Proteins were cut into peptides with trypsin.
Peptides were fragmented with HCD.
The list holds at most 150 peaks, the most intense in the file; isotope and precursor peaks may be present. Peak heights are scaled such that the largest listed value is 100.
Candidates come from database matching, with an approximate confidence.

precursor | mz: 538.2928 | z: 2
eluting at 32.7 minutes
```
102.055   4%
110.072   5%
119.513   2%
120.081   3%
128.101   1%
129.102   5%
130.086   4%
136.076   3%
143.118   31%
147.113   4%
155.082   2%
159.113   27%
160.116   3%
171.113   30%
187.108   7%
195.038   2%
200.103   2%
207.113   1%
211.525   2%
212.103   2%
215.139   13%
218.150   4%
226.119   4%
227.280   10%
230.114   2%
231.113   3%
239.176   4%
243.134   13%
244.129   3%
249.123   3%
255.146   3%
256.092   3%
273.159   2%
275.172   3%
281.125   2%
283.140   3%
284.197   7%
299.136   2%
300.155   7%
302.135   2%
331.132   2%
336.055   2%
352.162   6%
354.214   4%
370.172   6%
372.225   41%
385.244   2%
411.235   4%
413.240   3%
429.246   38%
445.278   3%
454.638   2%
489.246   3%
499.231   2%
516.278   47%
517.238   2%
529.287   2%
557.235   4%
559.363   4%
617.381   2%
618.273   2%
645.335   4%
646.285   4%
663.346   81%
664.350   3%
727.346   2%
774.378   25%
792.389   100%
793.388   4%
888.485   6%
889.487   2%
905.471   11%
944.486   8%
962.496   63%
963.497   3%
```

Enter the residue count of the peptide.
It has 11 residues.

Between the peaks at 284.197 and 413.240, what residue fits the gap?
The difference is 129.043, which corresponds to glutamate (E), residue mass 129.043.

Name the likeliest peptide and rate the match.
#1 LGIEFSGPGAK, 0.99

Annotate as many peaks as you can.
792.39 y8; 663.35 y7; 962.50 y10; 516.28 y6; 372.23 y4; 429.25 y5; 143.12 a2; 171.11 b2; 774.38 y8-18; 215.14 int IE-28; 243.13 int IE; 905.47 y9; 944.49 y10-18; 300.16 int GIE; 284.20 b3; 129.10 y1-18; 645.34 y7-18; 226.12 int PGA; 130.09 y1-17; 354.21 y4-18; 147.11 y1; 102.06 E immonium; 793.39 y8 13C; 218.15 y2; 283.14 int GPGA; 120.08 F immonium; 963.50 y10 13C; 413.24 b4; 664.35 y7 13C; 275.17 y3; 212.10 int GPG; 385.24 a4; 155.08 int GP; 529.29 precursor-18^2; 299.14 int SGPG